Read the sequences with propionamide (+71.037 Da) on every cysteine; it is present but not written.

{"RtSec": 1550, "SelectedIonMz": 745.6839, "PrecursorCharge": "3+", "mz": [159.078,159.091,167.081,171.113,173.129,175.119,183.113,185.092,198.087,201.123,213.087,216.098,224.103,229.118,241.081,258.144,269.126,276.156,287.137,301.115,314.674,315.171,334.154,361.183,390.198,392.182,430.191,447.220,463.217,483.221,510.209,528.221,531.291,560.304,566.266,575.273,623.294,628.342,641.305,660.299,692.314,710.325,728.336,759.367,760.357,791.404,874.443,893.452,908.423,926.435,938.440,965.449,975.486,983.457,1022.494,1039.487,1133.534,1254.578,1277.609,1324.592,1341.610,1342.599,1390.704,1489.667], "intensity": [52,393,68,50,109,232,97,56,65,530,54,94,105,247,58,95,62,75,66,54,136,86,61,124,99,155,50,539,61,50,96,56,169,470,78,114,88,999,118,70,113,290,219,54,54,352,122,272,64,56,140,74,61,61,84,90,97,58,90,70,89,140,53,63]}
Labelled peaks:
y(2) +EK: 276.156
y(3) +N: 390.198
y(4) +G: 447.220
y(5) +L: 560.304
y(7) +FW: 893.452
y(8) +E: 1022.494
b(5): 528.221
b(6) +L: 641.305
b(7) +S: 728.336
b(9) +PT: 926.435
b(10) +G: 983.457
b(13) +TT(+27.99)E: 1342.599
b(14) +F: 1489.667
y(2)-H2O: 258.144
y(4)-NH3: 430.191
y(9)-H2O: 1133.534
b(5)-H2O: 510.209
b(6)-H2O: 623.294
b(7)-H2O: 710.325
b(9)-H2O: 908.423
b(10)-H2O: 965.449
b(13)-H2O: 1324.592
a(2): 159.078
int(SP-H2O): 167.081
int(LG): 171.113
int(LS-CO): 173.129
int(LS-H2O): 183.113
int(SP): 185.092
int(LS): 201.123
int(GNE): 301.115
int(FW): 334.154
W immonium: 159.091
Best match: EGFGHLSPTGTT(+27.99)EFWLGNEK (confidence 0.60); EGFGHLSPTGT(+27.99)TEFWLGNEK (confidence 0.25)
Too few site-determining ions to place the modification firmly.
From protein: Fibrinogen gamma chain (FGG, P02679)
Protein's organism: Homo sapiens
Precursor neutral mass: 2234.030 Da

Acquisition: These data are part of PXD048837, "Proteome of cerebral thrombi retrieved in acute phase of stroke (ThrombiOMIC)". Derived from Homo sapiens. Recorded for this sample: material: cerebral thrombus; clinical group: acute ischemic stroke with large vessel occlusion; treatment: mechanical thrombectomy; extract: gel portion 130-40 kDa, in-gel tryptic digest. The enzyme used for digestion was trypsin. Acquisition details: instrument Q Exactive, fragmentation HCD.